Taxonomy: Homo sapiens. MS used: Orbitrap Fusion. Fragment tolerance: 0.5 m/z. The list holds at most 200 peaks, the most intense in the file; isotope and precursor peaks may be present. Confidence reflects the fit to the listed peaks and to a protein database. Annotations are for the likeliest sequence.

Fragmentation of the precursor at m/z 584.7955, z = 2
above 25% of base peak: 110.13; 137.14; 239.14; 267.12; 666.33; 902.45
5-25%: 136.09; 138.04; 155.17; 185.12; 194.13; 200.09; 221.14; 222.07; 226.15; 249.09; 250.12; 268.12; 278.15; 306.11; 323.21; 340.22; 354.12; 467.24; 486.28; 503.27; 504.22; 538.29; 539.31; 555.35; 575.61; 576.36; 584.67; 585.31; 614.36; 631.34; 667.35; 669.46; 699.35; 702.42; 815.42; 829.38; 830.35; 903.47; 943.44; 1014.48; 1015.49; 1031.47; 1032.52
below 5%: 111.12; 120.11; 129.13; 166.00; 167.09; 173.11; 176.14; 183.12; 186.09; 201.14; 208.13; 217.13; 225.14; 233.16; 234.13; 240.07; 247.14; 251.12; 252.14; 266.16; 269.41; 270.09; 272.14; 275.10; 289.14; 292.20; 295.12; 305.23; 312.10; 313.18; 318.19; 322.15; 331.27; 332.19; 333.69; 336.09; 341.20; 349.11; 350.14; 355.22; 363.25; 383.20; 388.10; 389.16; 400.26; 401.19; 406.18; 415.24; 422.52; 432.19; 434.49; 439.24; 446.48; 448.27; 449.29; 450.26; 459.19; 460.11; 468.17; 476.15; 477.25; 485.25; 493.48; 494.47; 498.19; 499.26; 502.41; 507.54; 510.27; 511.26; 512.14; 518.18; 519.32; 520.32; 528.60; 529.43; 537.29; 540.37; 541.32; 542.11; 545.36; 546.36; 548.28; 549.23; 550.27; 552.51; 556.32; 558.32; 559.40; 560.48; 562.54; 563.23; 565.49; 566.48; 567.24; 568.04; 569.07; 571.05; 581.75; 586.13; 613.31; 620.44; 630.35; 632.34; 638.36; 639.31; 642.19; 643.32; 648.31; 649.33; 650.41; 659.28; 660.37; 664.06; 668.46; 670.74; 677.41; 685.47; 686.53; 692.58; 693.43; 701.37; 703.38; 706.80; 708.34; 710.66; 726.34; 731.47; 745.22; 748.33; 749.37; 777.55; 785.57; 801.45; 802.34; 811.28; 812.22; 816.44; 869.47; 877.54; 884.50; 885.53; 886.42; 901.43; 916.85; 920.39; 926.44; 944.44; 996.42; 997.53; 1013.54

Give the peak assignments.
Imm-Y 136.09
y1-H2O 137.14
y1 155.17
y2 226.15
a2 239.14
b2-H2O 249.09
b2 267.12
y3-NH3 323.21
b3-H2O 336.09
y3 340.22
b3 354.12
b3+i 355.22
a4 439.24
b4 467.24
y4 503.27
y4+i 504.22
b5 538.29
b5+i 539.31
y5 631.34
y5+i 632.34
b6-H2O 648.31
b6 666.33
b6+i 667.35
y6 702.42
y6+i 703.38
y7 815.42
y7+i 816.44
b7 829.38
b7+i 830.35
y8-H2O 884.50
y8 902.45
y8+i 903.47
b8-NH3 926.44
b8 943.44
b9-H2O 996.42
y9-H2O 1013.54
y9 1031.47
y9+i 1032.52

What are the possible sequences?
  HESLAQYNAK(+8.01) - confident

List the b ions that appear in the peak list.
b2, b3, b4, b5, b6, b7 and b8.

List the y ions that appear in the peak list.
y1, y2, y3, y4, y5, y6, y7, y8 and y9.